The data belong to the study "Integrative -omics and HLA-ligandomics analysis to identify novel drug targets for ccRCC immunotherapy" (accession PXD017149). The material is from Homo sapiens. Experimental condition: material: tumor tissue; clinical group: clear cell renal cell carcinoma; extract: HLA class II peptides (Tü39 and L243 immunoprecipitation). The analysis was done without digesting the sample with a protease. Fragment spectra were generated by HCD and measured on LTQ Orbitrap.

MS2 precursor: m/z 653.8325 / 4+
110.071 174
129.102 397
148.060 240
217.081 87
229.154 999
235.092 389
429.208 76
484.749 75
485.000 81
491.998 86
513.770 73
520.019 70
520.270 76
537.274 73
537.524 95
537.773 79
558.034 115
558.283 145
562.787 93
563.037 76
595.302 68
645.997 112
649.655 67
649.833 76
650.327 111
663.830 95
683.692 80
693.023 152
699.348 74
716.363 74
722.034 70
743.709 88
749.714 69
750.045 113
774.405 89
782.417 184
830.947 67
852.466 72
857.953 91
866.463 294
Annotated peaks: 110.071 [imm. H], 148.060 [y1], 217.081 [y2-18], 235.092 [y2], 429.208 [b4], 513.770 [b10^2], 595.302 [b11^2], 663.830 [b12^2], 693.023 [b19^3], 699.348 [b13^2], 722.034 [b20^3]
Suggested sequence: KENGGARLAEYHAKATEHLSTLSE, 0.90
Theoretical neutral mass: 2611.2990 Da
Precursor error: +0.7 ppm
Explained intensity: 27%
Bonds covered: 9 of 23
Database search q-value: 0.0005
Protein match: Apolipoprotein A-I (APOA1, P02647)
Species: Homo sapiens
Order taken from the database: K1-G4, G5-E10, K14-L19, T21-L22